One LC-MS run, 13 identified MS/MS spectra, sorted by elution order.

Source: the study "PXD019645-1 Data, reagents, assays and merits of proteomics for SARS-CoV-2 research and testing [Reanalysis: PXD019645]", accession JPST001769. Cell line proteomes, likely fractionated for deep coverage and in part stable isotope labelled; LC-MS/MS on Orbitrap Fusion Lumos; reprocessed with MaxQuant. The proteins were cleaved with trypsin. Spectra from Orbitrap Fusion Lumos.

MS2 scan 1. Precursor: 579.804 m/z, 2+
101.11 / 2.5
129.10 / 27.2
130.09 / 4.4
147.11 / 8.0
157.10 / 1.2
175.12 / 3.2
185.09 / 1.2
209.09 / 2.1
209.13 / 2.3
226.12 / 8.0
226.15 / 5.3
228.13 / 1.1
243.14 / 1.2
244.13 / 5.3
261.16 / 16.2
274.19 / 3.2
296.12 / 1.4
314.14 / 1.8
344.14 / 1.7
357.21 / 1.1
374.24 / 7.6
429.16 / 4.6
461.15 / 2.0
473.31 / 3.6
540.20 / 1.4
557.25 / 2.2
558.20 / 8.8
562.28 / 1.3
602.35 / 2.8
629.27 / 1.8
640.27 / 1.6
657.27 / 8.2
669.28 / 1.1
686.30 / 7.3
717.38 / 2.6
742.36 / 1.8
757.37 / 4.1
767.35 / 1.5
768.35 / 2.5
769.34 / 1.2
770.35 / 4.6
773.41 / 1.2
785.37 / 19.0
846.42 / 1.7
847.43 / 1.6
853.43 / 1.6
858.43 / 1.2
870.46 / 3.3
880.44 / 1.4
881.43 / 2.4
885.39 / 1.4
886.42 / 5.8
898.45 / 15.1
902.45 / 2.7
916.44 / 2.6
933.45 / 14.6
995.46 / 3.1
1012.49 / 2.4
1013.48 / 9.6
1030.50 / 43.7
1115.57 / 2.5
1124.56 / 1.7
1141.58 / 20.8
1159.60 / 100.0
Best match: KPSEDEVLNK, probability 0.99
PTMs: none
Formula: C49H83N13O19
Share of listed intensity explained: 59%
Backbone bonds with an ion: 9 of 9
Order taken from the database: none
Ions assigned: 1030.50 y9 | 129.10 y1-H2O | 785.37 b7 | 261.16 y2 | 898.45 b8 | 933.45 y8 | 1013.48 y9-NH3 | 558.20 int(PSEDE) | 657.27 int(PSEDEV) | 147.11 y1 | 374.24 y3 | 686.30 b6 | 244.13 y2-NH3 | 226.15 b2 | 429.16 int(PSED) | 130.09 y1-NH3 | 757.37 a7 | 473.31 y4 | 870.46 a8 | 995.46 b9-NH3 | 602.35 y5 | 717.38 y6 | 101.11 a1 | 1012.49 b9 | 881.43 b8-NH3 | 209.13 b2-NH3 | 557.25 b5 | 461.15 int(SEDE) | 314.14 int(PSE) | 344.14 int(DEV) | 846.42 y7 | 767.35 b7-H2O | 880.44 b8-H2O | 296.12 int(PSE-H2O) | 185.09 int(PS) | 243.14 y2-H2O | 157.10 int(PS-CO) | 228.13 int(LN) | 357.21 y3-NH3

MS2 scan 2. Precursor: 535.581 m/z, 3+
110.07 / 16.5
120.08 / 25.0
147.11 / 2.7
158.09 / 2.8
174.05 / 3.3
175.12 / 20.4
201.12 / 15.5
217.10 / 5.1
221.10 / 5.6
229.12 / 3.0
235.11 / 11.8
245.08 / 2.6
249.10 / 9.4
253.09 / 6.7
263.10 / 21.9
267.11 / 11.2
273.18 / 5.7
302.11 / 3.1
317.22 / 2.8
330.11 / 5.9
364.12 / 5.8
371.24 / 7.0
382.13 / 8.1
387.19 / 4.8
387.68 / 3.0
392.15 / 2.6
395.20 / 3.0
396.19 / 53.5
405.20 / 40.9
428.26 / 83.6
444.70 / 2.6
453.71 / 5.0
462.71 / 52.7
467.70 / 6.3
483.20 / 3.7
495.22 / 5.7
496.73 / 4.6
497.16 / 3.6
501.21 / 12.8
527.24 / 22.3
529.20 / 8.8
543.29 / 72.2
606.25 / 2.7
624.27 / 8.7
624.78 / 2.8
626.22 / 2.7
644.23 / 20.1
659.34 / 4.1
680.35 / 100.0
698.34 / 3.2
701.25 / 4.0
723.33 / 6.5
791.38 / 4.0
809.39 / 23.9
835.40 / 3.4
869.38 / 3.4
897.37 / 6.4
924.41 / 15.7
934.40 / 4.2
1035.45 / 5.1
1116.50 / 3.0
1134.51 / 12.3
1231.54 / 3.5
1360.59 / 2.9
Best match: DLQNPSDHHEDGIK, probability 0.98
PTMs: none
Formula: C66H101N21O26
Share of listed intensity explained: 10%
Backbone bonds with an ion: 7 of 13
Order taken from the database: D1-L2, P5-D7, H9-D11, G12-I13
Ions assigned: 110.07 immonium H | 201.12 a2 | 1134.51 y10 | 382.13 int(HED) | 364.12 int(HED-H2O) | 1231.54 y11-NH3 | 835.40 y7 | 698.34 y6 | 1116.50 y10-H2O | 229.12 b2 | 624.78 y11++ | 317.22 y3 | 147.11 y1

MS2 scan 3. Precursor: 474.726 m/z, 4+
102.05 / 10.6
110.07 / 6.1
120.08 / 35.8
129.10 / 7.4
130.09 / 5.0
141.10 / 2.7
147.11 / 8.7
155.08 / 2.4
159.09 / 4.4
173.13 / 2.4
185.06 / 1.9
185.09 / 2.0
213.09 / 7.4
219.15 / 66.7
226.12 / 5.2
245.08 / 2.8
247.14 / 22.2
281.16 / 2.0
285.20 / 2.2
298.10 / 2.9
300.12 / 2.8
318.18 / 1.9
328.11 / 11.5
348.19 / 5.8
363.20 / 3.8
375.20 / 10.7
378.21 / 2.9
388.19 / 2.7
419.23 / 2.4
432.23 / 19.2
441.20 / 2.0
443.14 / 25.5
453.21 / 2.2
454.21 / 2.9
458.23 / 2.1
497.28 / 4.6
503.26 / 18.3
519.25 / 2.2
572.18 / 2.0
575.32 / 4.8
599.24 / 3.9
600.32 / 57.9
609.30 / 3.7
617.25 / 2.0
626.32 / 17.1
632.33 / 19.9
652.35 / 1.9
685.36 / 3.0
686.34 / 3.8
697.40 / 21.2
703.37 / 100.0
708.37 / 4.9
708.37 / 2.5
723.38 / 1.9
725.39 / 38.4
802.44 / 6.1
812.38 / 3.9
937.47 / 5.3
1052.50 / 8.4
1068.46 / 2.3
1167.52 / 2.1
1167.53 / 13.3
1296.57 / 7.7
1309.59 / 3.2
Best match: KRPDEVPDDDEPAGPMK, probability 0.99
PTMs: none
Formula: C79H126N22O30S
Share of listed intensity explained: 47%
Backbone bonds with an ion: 12 of 16
Order taken from the database: K1-R2, P3-D4, P7-D8, P15-M16
Ions assigned: 600.32 y6 | 725.39 b6 | 443.14 int(PDDD) | 697.40 a6 | 432.23 y4 | 503.26 y5 | 626.32 b5 | 1167.53 b10 | 328.11 int(PDD) | 375.20 y3 | 102.05 immonium E | 147.11 y1 | 1052.50 b9 | 1296.57 b11 | 129.10 y1-H2O | 937.47 b8 | 226.12 int(PAG) | 130.09 y1-NH3 | 708.37 b6-NH3 | 497.28 b4 | 363.20 b6++ | 609.30 b5-NH3 | 454.21 int(PAGPM) | 285.20 b2 | 572.18 int(PDDDE)

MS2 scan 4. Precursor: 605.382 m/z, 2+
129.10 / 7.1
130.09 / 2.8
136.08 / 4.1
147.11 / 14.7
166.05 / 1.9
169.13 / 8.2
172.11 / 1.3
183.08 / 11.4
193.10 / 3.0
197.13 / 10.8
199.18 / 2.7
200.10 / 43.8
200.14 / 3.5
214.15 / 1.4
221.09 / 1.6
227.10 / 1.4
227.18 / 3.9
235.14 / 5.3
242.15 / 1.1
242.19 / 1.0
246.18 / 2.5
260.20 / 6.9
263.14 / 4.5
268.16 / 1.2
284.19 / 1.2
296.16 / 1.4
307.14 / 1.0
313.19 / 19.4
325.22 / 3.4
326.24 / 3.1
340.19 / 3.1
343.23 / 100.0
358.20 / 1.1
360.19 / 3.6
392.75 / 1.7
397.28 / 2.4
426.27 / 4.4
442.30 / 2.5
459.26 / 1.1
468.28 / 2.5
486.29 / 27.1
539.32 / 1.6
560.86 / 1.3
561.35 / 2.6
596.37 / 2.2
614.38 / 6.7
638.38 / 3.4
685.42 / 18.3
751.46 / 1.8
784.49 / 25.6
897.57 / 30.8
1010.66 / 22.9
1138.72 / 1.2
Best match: AQILVAKPELK, probability 0.99
PTMs: none
Formula: C56H100N14O15
Share of listed intensity explained: 63%
Backbone bonds with an ion: 9 of 10
Order taken from the database: P8-E9
Ions assigned: 200.10 b2 | 897.57 y8 | 486.29 y4 | 784.49 y7 | 1010.66 y9 | 313.19 b3 | 685.42 y6 | 147.11 y1 | 183.08 b2-NH3 | 129.10 y1-H2O | 260.20 y2 | 614.38 y5 | 426.27 b4 | 227.18 int(IL) | 200.14 int(AK) | 326.24 int(ILV) | 340.19 int(PEL) | 130.09 y1-NH3 | 199.18 int(IL-CO) | 561.35 y10-NH3++ | 468.28 y4-H2O | 596.37 b6 | 392.75 y7++ | 227.10 int(PE) | 214.15 int(QI-CO) | 296.16 b3-NH3 | 560.86 y10-H2O++ | 172.11 a2 | 284.19 int(LVA) | 1138.72 y10 | 242.15 int(QI) | 242.19 y2-H2O

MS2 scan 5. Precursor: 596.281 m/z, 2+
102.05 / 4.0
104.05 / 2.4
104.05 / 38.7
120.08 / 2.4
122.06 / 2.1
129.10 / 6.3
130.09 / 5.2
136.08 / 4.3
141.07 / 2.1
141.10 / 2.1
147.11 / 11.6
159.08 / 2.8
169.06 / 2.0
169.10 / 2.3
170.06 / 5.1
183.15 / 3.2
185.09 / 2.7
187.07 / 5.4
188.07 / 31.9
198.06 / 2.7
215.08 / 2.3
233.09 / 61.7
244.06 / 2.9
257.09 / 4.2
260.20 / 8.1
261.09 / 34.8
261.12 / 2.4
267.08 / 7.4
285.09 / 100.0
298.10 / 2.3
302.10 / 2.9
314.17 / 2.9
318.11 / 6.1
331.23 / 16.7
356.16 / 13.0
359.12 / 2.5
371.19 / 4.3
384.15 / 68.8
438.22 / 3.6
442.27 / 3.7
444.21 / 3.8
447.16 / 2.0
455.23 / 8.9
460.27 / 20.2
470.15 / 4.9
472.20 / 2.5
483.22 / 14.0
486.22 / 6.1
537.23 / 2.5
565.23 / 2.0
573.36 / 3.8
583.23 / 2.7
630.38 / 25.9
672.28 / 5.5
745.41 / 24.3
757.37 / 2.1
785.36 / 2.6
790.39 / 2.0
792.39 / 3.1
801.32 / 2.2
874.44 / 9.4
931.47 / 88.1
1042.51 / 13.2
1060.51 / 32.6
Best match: MEGEDGIEALK, probability 0.99
PTMs: none
Formula: C49H82N12O20S
Share of listed intensity explained: 56%
Backbone bonds with an ion: 10 of 10
Order taken from the database: none
Ions assigned: 931.47 y9 | 233.09 a2 | 104.05 immonium M | 261.09 b2 | 1060.51 y10 | 630.38 y6 | 745.41 y7 | 460.27 y4 | 331.23 y3 | 1042.51 y10-H2O | 147.11 y1 | 874.44 y8 | 260.20 y2 | 129.10 y1-H2O | 318.11 b3 | 187.07 int(EG) | 130.09 y1-NH3 | 371.19 int(GIEA) | 102.05 immonium E | 573.36 y5 | 442.27 y4-H2O | 302.10 int(GED) | 159.08 int(EG-CO) | 359.12 int(GEDG) | 447.16 b4 | 169.06 int(EG-H2O)

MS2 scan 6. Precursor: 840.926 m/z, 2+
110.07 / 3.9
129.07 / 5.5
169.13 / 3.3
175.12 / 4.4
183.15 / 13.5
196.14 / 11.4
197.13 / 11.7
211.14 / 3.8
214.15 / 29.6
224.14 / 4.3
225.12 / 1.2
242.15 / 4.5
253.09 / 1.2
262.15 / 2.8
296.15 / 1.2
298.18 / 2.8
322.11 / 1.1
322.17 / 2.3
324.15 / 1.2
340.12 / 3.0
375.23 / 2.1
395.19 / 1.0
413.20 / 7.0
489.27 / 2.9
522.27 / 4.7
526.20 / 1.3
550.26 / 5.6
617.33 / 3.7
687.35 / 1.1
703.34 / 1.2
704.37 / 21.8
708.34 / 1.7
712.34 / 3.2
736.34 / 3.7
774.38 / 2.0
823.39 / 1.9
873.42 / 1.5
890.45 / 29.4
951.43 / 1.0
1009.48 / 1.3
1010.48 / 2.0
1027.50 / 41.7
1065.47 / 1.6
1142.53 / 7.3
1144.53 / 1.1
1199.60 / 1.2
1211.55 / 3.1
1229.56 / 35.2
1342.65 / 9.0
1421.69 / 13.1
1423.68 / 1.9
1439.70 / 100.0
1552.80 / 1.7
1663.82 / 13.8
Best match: QIPISDHWSQNLSR, probability 0.99
PTMs: none
Formula: C73H113N23O23
Share of listed intensity explained: 85%
Backbone bonds with an ion: 13 of 13
Order taken from the database: none
Ions assigned: 1439.70 y12 | 1027.50 y8 | 1229.56 y10 | 214.15 a2 | 890.45 y7 | 704.37 y6 | 183.15 int(IP-CO) | 1421.69 y12-H2O | 1342.65 y11 | 1142.53 y9 | 413.20 int(PISD) | 550.26 int(PISDH) | 242.15 b2 | 175.12 y1 | 224.14 b2-H2O | 110.07 immonium H | 211.14 int(IP) | 736.34 int(PISDHW) | 617.33 y5 | 1211.55 y10-H2O | 340.12 int(SDH) | 489.27 y4 | 298.18 int(PIS) | 262.15 y2 | 322.17 b3-NH3 | 375.23 y3 | 774.38 b7-NH3 | 1010.48 y8-NH3 | 1552.80 y13 | 873.42 y7-NH3 | 526.20 int(SDHW) | 324.15 int(HW) | 253.09 int(DH) | 225.12 b2-NH3 | 296.15 int(HW-CO) | 322.11 int(SDH-H2O)

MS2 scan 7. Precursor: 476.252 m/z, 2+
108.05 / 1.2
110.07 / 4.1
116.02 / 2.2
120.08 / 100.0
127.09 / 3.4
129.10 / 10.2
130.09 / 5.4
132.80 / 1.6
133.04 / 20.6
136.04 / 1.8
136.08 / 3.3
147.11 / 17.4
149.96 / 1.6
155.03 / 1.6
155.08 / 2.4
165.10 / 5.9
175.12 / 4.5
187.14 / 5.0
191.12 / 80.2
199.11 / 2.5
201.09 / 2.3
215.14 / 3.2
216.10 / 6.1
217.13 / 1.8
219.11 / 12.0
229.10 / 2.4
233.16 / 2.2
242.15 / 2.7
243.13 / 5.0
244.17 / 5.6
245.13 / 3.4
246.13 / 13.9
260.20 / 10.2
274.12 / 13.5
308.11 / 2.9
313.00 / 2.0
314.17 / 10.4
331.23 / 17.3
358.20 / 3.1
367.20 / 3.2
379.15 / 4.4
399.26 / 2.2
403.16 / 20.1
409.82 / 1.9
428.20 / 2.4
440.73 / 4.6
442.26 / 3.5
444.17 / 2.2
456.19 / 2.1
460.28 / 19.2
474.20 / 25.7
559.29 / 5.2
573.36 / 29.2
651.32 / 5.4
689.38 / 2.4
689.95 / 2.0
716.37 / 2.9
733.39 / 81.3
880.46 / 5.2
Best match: AFC[+57.0215]LEALK, probability 0.99
PTMs: carbamidomethylation on C3
Formula: C43H70N10O12S
Share of listed intensity explained: 83%
Backbone bonds with an ion: 7 of 7
Order taken from the database: none
Ions assigned: 120.08 immonium F | 733.39 y6 | 191.12 a2 | 573.36 y5 | 474.20 int(C[+57.0215]LEA) | 133.04 immonium C(cam) | 403.16 int(C[+57.0215]LE) | 460.28 y4 | 147.11 y1 | 331.23 y3 | 246.13 int(C[+57.0215]L-CO) | 274.12 int(C[+57.0215]L) | 219.11 b2 | 260.20 y2 | 129.10 y1-H2O | 130.09 y1-NH3 | 880.46 y7 | 243.13 int(LE) | 440.73 y7++ | 379.15 b3 | 442.26 y4-H2O | 367.20 y6++ | 215.14 int(LE-CO) | 358.20 y6-H2O++ | 716.37 y6-NH3 | 308.11 int(FC[+57.0215]) | 201.09 int(EA)

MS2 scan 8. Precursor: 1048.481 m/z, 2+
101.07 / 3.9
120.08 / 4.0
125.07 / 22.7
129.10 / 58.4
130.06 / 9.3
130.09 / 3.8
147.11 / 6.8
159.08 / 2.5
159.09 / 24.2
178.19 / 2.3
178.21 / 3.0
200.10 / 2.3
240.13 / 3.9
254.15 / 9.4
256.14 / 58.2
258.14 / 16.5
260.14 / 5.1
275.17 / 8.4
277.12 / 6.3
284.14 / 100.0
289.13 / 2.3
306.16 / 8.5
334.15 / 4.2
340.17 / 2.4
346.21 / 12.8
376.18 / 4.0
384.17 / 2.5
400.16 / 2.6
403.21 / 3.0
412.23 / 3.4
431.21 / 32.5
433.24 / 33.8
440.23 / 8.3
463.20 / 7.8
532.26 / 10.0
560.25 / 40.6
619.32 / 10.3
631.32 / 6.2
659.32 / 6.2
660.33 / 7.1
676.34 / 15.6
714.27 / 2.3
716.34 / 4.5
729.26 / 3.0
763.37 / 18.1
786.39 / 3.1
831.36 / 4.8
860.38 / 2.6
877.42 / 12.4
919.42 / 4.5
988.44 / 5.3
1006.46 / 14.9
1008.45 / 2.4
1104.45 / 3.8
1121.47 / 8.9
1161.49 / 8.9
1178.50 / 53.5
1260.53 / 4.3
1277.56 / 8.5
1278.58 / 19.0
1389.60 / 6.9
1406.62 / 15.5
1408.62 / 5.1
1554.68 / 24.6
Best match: MKPWFEVGDENSGWSAQK, probability 0.99
PTMs: none
Formula: C94H134N24O29S
Share of listed intensity explained: 57%
Backbone bonds with an ion: 14 of 17
Order taken from the database: M1-K2, P3-F5
Ions assigned: 129.10 y1-H2O | 1178.50 y11 | 560.25 int(PWFE) | 433.24 y4 | 431.21 int(PWF) | 159.09 immonium W | 763.37 y7 | 258.14 y2-NH3 | 676.34 y6 | 1406.62 y13 | 1006.46 y9 | 346.21 y3 | 877.42 y8 | 619.32 y5 | 1121.47 y10 | 1161.49 y11-NH3 | 1277.56 y12 | 275.17 y2 | 463.20 int(WFE) | 1389.60 y13-NH3 | 147.11 y1 | 659.32 y6-NH3 | 260.14 b2 | 716.34 int(PWFEVG) | 120.08 immonium F | 376.18 int(FEV) | 101.07 immonium Q | 1104.45 y10-NH3 | 130.09 y1-NH3 | 412.23 int(KPW) | 860.38 y8-NH3 | 340.17 b3-NH3

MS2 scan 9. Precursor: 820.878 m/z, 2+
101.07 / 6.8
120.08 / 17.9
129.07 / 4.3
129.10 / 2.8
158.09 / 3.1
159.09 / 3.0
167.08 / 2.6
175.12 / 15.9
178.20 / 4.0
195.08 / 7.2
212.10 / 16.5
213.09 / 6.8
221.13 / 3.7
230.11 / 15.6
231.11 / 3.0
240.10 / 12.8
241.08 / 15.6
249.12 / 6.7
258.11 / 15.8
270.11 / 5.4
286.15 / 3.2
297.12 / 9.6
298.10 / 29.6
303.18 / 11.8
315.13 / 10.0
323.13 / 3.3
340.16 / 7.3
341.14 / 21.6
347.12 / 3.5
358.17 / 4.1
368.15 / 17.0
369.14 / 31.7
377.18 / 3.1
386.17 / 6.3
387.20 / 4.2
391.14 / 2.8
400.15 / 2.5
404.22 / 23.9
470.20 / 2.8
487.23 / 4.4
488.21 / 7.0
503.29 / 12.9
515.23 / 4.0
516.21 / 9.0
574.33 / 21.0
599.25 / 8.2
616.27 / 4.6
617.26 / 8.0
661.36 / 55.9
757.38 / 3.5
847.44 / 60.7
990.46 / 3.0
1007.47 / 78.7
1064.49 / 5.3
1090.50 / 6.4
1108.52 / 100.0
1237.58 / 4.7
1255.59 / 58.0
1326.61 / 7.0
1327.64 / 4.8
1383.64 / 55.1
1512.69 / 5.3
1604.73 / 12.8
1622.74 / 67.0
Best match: QEGAFTC[+57.0215]WSAVTGAR, probability 0.99
PTMs: carbamidomethylation on C7
Formula: C70H105N21O23S
Share of listed intensity explained: 79%
Backbone bonds with an ion: 13 of 14
Order taken from the database: G13-A14
Ions assigned: 1108.52 y10 | 1007.47 y9 | 847.44 y8 | 1255.59 y11 | 661.36 y7 | 1383.64 y13 | 369.14 b4-NH3 | 298.10 b3-NH3 | 404.22 y4 | 574.33 y6 | 120.08 immonium F | 368.15 b4-H2O | 175.12 y1 | 258.11 b2 | 241.08 b2-NH3 | 230.11 a2 | 503.29 y5 | 240.10 b2-H2O | 303.18 y3 | 315.13 b3 | 297.12 b3-H2O | 516.21 b5-NH3 | 617.26 b6-NH3 | 1326.61 y12 | 101.07 a1 | 249.12 int(FT) | 1090.50 y10-H2O | 386.17 b4 | 1512.69 y14 | 1237.58 y11-H2O | 616.27 b6-H2O | 129.07 int(GA) | 387.20 y4-NH3 | 515.23 b5-H2O | 221.13 int(FT-CO) | 347.12 int(C[+57.0215]W) | 286.15 y3-NH3 | 158.09 y1-NH3 | 377.18 int(GAFT) | 231.11 int(FT-H2O) | 159.09 immonium W

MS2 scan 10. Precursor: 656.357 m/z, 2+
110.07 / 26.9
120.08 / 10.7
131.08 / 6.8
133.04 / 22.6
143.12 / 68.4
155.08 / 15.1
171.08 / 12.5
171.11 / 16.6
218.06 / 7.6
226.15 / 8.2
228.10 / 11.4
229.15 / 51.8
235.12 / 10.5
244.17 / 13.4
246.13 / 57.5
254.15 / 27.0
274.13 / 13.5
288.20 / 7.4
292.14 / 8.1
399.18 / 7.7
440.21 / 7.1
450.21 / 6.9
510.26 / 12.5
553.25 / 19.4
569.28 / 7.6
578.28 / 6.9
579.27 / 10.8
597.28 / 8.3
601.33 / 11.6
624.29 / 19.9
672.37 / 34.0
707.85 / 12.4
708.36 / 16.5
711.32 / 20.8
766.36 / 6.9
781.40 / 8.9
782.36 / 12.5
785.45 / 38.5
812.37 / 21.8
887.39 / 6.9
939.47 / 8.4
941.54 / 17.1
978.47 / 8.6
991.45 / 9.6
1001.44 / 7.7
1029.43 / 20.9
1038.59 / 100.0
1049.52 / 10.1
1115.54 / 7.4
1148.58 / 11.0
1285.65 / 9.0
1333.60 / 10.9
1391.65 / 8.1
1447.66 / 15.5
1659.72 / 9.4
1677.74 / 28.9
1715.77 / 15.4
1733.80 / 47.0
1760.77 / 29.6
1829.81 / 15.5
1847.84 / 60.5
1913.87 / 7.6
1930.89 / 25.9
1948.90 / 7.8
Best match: C[+57.0215]LPGVLASPELR, probability 0.99
PTMs: carbamidomethylation on C1
Formula: C57H98N16O17S
Share of listed intensity explained: 28%
Backbone bonds with an ion: 6 of 11
Order taken from the database: C1-L2, G4-V5, S8-E10, L11-R12
Ions assigned: 1038.59 y10 | 246.13 a2 | 785.45 y7 | 672.37 y6 | 254.15 int(PGV) | 133.04 a1 | 941.54 y9 | 274.13 b2 | 601.33 y5 | 288.20 y2

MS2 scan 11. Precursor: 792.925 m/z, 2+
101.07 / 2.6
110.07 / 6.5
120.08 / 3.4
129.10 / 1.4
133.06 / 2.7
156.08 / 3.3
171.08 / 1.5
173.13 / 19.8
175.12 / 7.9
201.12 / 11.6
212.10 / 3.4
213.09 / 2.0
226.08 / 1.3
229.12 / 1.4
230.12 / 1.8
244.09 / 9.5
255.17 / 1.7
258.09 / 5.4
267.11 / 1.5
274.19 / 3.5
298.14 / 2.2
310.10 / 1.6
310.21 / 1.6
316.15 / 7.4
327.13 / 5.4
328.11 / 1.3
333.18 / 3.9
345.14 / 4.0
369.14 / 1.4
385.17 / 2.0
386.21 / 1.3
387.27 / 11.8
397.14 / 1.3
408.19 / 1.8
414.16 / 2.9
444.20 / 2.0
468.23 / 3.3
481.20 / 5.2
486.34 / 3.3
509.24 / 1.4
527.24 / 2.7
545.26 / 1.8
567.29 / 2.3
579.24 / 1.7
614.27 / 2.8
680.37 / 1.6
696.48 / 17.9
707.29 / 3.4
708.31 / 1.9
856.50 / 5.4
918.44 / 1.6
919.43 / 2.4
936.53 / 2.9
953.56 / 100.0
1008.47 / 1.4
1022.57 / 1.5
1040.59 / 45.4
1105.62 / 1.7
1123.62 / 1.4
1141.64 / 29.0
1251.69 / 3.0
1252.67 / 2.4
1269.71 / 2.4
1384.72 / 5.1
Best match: SLDQTSPC[+57.0215]PLVLVR, probability 0.99
PTMs: carbamidomethylation on C8
Formula: C68H117N19O22S
Share of listed intensity explained: 83%
Backbone bonds with an ion: 11 of 13
Order taken from the database: S1-L2, P9-L10
Ions assigned: 953.56 y8 | 1040.59 y9 | 1141.64 y10 | 173.13 a2 | 696.48 y6 | 387.27 y3 | 201.12 b2 | 244.09 int(DQ) | 175.12 y1 | 316.15 b3 | 856.50 y7 | 327.13 int(DQT-H2O) | 258.09 int(PC[+57.0215]) | 1384.72 y12 | 345.14 int(DQT) | 274.19 y2 | 486.34 y4 | 468.23 int(PC[+57.0215]PL) | 1251.69 y11-H2O | 936.53 y8-NH3 | 614.27 b6-H2O | 527.24 b5-H2O | 101.07 immonium Q | 1269.71 y11 | 1252.67 y11-NH3 | 567.29 int(PC[+57.0215]PLV) | 298.14 b3-H2O | 444.20 b4 | 545.26 b5 | 680.37 int(PC[+57.0215]PLVL) | 310.21 int(PLV) | 1022.57 y9-H2O | 229.12 int(LD) | 1123.62 y10-H2O

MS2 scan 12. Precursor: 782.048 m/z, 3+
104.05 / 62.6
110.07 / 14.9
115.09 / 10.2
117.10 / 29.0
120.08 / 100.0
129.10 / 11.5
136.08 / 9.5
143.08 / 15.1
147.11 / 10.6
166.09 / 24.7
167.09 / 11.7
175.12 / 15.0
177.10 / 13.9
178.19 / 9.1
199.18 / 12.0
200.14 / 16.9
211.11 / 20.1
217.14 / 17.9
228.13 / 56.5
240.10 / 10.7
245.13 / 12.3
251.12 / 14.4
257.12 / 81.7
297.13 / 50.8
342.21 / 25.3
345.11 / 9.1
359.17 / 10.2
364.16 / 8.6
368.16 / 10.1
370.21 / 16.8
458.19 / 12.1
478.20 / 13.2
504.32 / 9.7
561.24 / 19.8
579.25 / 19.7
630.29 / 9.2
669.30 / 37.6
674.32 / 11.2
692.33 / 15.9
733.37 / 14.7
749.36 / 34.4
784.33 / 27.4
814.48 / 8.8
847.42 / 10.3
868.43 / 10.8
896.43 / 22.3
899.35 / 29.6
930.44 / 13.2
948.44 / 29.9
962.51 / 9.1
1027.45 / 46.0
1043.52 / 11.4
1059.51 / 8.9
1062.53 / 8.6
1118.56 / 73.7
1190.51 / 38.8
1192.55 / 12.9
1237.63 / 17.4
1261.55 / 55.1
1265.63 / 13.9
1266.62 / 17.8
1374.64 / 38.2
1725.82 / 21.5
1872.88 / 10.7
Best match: VQMLEQQILAYKDDFMSER, probability 0.99
PTMs: none
Formula: C102H162N26O33S2
Share of listed intensity explained: 50%
Backbone bonds with an ion: 11 of 18
Order taken from the database: V1-Q2, E5-I8, F15-E18
Ions assigned: 120.08 immonium F | 257.12 int(QQ) | 104.05 immonium M | 228.13 b2 | 1261.55 y10 | 1027.45 y8 | 1190.51 y9 | 1374.64 y11 | 669.30 y5 | 899.35 y7 | 784.33 y6 | 1725.82 y14-H2O | 211.11 b2-NH3 | 217.14 int(ML-CO) | 200.14 a2 | 370.21 int(QQI) | 175.12 y1 | 245.13 int(ML) | 1872.88 y15 | 359.17 b3 | 136.08 immonium Y

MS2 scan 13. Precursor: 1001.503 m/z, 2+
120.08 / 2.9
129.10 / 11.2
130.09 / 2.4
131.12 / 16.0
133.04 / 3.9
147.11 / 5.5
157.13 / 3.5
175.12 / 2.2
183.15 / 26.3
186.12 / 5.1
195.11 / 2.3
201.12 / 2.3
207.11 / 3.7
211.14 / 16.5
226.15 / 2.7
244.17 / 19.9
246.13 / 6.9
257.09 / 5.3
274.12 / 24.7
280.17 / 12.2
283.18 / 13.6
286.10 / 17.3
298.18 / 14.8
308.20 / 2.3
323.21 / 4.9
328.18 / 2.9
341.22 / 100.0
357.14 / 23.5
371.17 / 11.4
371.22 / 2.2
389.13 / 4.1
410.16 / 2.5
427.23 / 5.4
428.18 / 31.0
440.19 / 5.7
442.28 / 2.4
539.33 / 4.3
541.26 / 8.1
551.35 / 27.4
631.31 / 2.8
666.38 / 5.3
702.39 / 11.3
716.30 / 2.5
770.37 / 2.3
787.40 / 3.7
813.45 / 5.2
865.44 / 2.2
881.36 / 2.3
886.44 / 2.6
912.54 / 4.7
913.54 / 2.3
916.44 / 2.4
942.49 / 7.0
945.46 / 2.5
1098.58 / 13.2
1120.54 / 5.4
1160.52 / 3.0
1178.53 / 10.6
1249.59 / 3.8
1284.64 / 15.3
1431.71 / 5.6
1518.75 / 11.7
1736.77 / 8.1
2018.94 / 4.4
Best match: LC[+57.0215]PLSFGEGVEFDPLPPK, probability 0.99
PTMs: carbamidomethylation on C2
Formula: C93H140N20O27S
Share of listed intensity explained: 61%
Backbone bonds with an ion: 13 of 17
Order taken from the database: L1-C2, G7-E8, G9-V10, P14-L15
Ions assigned: 341.22 y3 | 551.35 y5 | 183.15 int(PL-CO) | 274.12 b2 | 244.17 y2 | 211.14 int(PL) | 1284.64 y12 | 298.18 int(PLS) | 1098.58 y10 | 280.17 int(PLS-H2O) | 1518.75 y14 | 371.17 b3 | 129.10 y1-H2O | 942.49 y8 | 246.13 a2 | 1431.71 y13 | 147.11 y1 | 666.38 y6 | 813.45 y7 | 323.21 y3-H2O | 133.04 immonium C(cam) | 120.08 immonium F | 631.31 int(PLSFGE) | 226.15 y2-H2O | 130.09 y1-NH3 | 308.20 int(PLP) | 201.12 int(LS) | 195.11 int(PP)